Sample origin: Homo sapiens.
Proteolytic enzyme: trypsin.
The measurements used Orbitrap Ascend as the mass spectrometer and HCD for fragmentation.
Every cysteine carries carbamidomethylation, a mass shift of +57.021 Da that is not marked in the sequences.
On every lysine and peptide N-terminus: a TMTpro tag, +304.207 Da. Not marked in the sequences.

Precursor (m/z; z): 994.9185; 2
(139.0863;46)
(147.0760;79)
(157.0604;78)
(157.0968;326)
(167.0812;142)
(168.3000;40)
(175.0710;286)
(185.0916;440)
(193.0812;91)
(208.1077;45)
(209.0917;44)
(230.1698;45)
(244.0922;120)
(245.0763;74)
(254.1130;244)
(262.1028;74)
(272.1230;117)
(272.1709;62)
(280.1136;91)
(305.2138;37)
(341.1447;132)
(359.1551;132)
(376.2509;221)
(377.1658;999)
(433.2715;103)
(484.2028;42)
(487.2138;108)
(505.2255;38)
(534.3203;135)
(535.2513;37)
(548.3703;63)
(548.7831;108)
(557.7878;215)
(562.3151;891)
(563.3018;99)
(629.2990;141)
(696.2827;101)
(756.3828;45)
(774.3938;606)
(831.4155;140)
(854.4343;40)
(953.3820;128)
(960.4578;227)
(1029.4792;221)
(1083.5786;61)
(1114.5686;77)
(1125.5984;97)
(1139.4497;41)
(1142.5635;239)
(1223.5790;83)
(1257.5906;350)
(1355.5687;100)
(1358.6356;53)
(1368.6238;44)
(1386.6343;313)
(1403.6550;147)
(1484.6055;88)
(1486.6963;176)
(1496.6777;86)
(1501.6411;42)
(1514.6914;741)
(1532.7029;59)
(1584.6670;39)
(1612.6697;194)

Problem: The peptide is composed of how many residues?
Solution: Residue count: 16.

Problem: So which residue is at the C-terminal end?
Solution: Serine, symbol S.

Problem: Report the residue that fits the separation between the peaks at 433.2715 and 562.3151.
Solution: Subtraction gives 129.0436, which matches the residue mass of glutamate (E) (129.0426).

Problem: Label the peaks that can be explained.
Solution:
- 193.0812: y_2 +SS
- 280.1136: y_3 +S
- 377.1658: y_4 +P
- 505.2255: y_5 +Q
- 376.2509: b_1 +A
- 433.2715: b_2 +G
- 562.3151: b_3 +E
- 774.3938: b_5 +PD
- 831.4155: b_6 +G
- 960.4578: b_7 +E
- 1355.5687: b_10 +S(+79.97)LD
- 1484.6055: b_11 +E
- 1612.6697: b_12 +Q
- 175.0710: y_2-H2O
- 262.1028: y_3-H2O
- 359.1551: y_4-H2O
- 487.2138: y_5-H2O
- 756.3828: b_5-H2O
- 1029.4792: b_8-H3PO4
- 1142.5635: b_9-H3PO4
- 1257.5906: b_10-H3PO4
- 1386.6343: b_11-H3PO4
- 1514.6914: b_12-H3PO4
- 534.3203: a_3
- 1584.6670: a_12
- 157.0968: int(PS-CO)
- 167.0812: int(PS-H2O)
- 185.0916: int(PS)
- 245.0763: int(DE)
- 254.1130: int(PSS-H2O)
- 272.1230: int(PSS)
- 305.2138: cleaved tag

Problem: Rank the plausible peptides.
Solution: AGEPDGES(+79.97)LDEQPSSS (very strong, 99%)

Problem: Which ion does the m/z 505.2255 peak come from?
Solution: At m/z 505.2255: y_5, corresponding to the last 5 residues (QPSSS), charge 1+.